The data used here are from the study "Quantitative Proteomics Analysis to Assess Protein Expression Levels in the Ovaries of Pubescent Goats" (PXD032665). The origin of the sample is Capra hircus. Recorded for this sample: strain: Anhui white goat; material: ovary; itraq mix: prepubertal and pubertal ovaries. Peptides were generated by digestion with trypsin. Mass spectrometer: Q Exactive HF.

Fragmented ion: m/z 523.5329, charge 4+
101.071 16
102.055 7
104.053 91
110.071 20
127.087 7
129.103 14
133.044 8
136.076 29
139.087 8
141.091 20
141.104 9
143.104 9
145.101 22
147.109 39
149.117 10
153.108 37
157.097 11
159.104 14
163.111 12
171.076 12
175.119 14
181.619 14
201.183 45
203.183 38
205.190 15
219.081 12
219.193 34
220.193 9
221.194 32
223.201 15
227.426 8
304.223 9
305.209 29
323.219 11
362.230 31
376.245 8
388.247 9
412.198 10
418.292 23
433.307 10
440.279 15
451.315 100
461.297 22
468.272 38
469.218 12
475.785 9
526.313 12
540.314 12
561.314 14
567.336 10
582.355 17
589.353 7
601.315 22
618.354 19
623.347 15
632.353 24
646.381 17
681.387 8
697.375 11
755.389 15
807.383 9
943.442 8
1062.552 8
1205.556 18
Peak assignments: [(451.315, "y1 +K(itraq8)"), (582.355, "y2 +M"), (697.375, "y3 +D"), (468.272, "b1 +(itraq8)-Y"), (567.336, "b2 +V"), (681.387, "b3 +N"), (475.785, "b5^2 +LR"), (540.314, "b6^2 +E"), (632.353, "b8^2 +PS"), (755.389, "b10^2 +MD"), (433.307, "y1-H2O"), (623.347, "b8-H2O^2"), (440.279, "a1"), (102.055, "Imm-E"), (104.053, "Imm-M"), (136.076, "Imm-Y"), (305.209, "tag ion")]
What it could be:
1. (itraq8)-YVNLREPSMDMK(itraq8) (prob. 99%)
Modifications: an iTRAQ 8-plex tag on the N-terminus and an iTRAQ 8-plex tag on K12
Error: -4.2 ppm
Backbone bonds with an ion: 9 of 11
Precursor neutral mass: 2090.102 Da
Residues the ladder does not order: L4-R5, P7-S8